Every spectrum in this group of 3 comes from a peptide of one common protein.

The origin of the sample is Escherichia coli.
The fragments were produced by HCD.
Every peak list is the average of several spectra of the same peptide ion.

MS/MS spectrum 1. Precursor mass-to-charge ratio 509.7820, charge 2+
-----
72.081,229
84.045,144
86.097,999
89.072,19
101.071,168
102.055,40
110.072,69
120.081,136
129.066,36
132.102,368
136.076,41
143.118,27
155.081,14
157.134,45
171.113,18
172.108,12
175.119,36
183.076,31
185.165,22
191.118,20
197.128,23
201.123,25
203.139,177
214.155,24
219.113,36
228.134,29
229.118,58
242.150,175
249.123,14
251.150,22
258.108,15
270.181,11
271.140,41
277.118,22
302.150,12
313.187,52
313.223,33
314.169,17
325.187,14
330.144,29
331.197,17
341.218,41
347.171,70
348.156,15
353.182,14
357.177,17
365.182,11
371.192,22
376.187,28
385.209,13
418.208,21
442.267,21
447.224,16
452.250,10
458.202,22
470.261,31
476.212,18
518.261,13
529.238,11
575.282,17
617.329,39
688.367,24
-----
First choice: AGIVEFAQAL, 0.99
Fragment matches: 86.097 is L/I immonium, 132.102 is y1, 72.081 is V immonium, 203.139 is y2, 242.150 is b3, 101.071 is a2, 84.045 is E-H2O immonium, 120.081 is F immonium, 347.171 is int. FAQ, 229.118 is int. VE, 313.187 is y3-H2O, 341.218 is b4, 271.140 is int. AQA, 102.055 is E immonium, 617.329 is b6, 219.113 is int. FA, 129.066 is b2, 313.223 is a4, 470.261 is b5, 330.144 is int. EFA-H2O, 376.187 is int. VEF, 143.118 is int. GI-CO, 201.123 is int. VE-CO, 214.155 is a3, 688.367 is b7, 277.118 is int. EF, 418.208 is int. FAQA, 442.267 is a5, 191.118 is int. FA-CO, 171.113 is int. GI, 476.212 is int. EFAQ, 331.197 is y3, 314.169 is y3-NH3, 447.224 is int. VEFA, 348.156 is int. EFA, 249.123 is int. EF-CO, 385.209 is y4-NH3, 270.181 is int. GIV, 452.250 is b5-H2O

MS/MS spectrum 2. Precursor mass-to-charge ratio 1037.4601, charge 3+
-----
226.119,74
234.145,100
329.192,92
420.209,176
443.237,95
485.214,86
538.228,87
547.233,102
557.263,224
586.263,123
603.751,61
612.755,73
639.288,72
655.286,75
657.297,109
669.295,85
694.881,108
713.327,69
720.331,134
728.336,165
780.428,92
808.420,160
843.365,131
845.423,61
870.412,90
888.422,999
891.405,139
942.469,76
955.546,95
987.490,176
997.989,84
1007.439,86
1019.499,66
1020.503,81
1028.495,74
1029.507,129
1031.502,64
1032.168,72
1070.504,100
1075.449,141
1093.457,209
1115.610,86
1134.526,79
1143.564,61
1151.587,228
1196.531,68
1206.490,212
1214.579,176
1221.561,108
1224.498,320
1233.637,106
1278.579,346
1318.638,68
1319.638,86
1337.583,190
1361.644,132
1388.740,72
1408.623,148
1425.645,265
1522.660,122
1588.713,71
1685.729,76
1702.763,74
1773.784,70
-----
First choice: AFEHTAAYDSMIANYFGSM[Oxidation]VPAYHGESK, 0.99
Fragment matches: 888.422 is y8, 1278.579 is y12, 1224.498 is b11, 1425.645 is y13, 557.263 is y5, 1206.490 is b11-H2O, 1093.457 is b10, 1337.583 is b12, 420.209 is y4, 987.490 is y9, 1214.579 is y12-CH4SO, 728.336 is b7, 1408.623 is b13, 1075.449 is b10-H2O, 891.405 is b8, 720.331 is y6, 1361.644 is y13-CH4SO, 843.365 is b15^2, 586.263 is b5, 1522.660 is b14, 657.297 is b6, 1221.561 is y11, 547.233 is b10^2, 234.145 is y2, 870.412 is y8-H2O, 538.228 is b10-H2O^2, 485.214 is b4, 669.295 is b12^2, 1134.526 is y10, 1685.729 is b15, 655.286 is int. PAYHGE, 1702.763 is y15, 612.755 is b11^2, 639.288 is b6-H2O, 1588.713 is y14, 1773.784 is y16, 713.327 is y13^2, 603.751 is b11-H2O^2

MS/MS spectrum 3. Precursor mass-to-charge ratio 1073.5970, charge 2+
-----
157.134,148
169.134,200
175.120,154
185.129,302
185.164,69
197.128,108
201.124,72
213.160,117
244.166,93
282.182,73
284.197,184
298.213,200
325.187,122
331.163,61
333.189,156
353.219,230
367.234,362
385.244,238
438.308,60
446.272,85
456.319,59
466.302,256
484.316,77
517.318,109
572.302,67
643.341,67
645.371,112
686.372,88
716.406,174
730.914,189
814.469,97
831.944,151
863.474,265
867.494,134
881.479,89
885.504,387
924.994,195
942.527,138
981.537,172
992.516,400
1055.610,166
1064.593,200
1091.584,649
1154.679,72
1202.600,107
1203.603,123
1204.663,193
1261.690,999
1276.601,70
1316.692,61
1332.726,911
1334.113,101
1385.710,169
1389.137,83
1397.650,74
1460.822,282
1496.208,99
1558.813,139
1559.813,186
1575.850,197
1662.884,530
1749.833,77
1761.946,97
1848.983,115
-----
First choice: ALLSVSDKAGIVEFAQALSAR, 0.99
Fragment matches: 1261.690 is y12, 1332.726 is y13, 1091.584 is y10, 1662.884 is y16, 992.516 is y9, 885.504 is b9, 367.234 is b4-H2O, 185.129 is b2, 1460.822 is y14, 863.474 is y8, 466.302 is b5-H2O, 385.244 is b4, 1064.593 is parent-H2O^2, 298.213 is b3, 1575.850 is y15, 924.994 is y18^2, 1204.663 is y11, 730.914 is y14^2, 1559.813 is y15-NH3 isotope, 716.406 is y7, 981.537 is y19^2, 1055.610 is b11, 333.189 is y3, 175.120 is y1, 831.944 is y16^2, 157.134 is a2, 1558.813 is y15-NH3, 942.527 is b10, 867.494 is b9-H2O, 213.160 is int. IV, 1848.983 is y18, 645.371 is y6, 814.469 is b8, 1761.946 is y17, 881.479 is y17^2, 686.372 is b7, 446.272 is y4, 484.316 is b5, 201.124 is int. LS, 1154.679 is b12, 185.164 is int. IV-CO, 331.163 is int. SDK, 456.319 is a5

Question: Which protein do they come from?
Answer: Bifunctional purine biosynthesis protein PurH (purH, P15639).

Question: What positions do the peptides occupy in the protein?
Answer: ALLSVSDKAGIVEFAQALSAR (10-30), AGIVEFAQAL (18-27), AFEHTAAYDSMIANYFGSMVPAYHGESK (179-206).

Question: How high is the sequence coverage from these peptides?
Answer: The protein has 529 residues and they cover 49 of them (9%).